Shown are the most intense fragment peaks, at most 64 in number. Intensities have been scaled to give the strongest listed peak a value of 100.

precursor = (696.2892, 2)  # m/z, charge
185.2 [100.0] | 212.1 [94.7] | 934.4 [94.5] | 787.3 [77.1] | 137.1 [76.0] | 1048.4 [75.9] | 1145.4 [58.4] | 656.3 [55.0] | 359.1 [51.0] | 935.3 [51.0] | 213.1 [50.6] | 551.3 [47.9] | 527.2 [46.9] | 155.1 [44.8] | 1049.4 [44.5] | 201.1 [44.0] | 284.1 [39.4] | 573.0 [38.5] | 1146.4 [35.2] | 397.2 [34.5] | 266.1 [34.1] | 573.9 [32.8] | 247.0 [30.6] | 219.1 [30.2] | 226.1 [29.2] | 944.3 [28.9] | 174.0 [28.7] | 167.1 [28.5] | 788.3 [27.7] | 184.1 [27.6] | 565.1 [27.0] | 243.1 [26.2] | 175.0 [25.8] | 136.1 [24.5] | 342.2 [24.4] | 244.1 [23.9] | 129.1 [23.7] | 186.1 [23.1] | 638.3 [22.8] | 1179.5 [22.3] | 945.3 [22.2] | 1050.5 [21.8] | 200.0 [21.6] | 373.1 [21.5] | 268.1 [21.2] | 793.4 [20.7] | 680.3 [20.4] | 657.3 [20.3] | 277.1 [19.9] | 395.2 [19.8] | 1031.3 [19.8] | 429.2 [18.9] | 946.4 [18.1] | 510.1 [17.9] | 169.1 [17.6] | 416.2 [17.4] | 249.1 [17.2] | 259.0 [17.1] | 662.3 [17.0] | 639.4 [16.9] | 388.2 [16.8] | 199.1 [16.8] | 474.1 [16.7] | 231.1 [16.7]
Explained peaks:
* 155.1 = y1 +K(+8.01)
* 284.1 = y2 +E
* 527.2 = y4 +NE
* 656.3 = y5 +E
* 787.3 = y6 +M
* 934.4 = y7 +F
* 1048.4 = y8 +N
* 1145.4 = y9 +P
* 247.0 = b2 +MD
* 137.1 = y1-H2O
* 395.2 = y3-H2O
* 510.1 = y4-NH3
* 1031.3 = y8-NH3
* 219.1 = a2
* 657.3 = y5 13C
* 788.3 = y6 13C
* 935.3 = y7 13C
* 1049.4 = y8 13C
* 1146.4 = y9 13C
Peptide: MDPNFMENEEK(+8.01), probability 0.99
PTMs: a heavy SILAC label on K11; Molecular formula: C51[13C]6H86N12[15N]2O22S2; Calculated monoisotopic mass: 1390.5625 Da; Precursor mass error: +1.0 ppm; From protein: Pre-mRNA-splicing factor CWC22 homolog (CWC22, Q9HCG8); Residues whose order the peaks leave open: M1-D2, N8-E9

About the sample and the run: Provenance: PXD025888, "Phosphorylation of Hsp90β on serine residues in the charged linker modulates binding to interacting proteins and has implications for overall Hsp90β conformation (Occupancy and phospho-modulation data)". Sample from Homo sapiens. Spectra were acquired on Orbitrap Fusion. Fragments were measured at unit resolution, so match them within 0.5 m/z.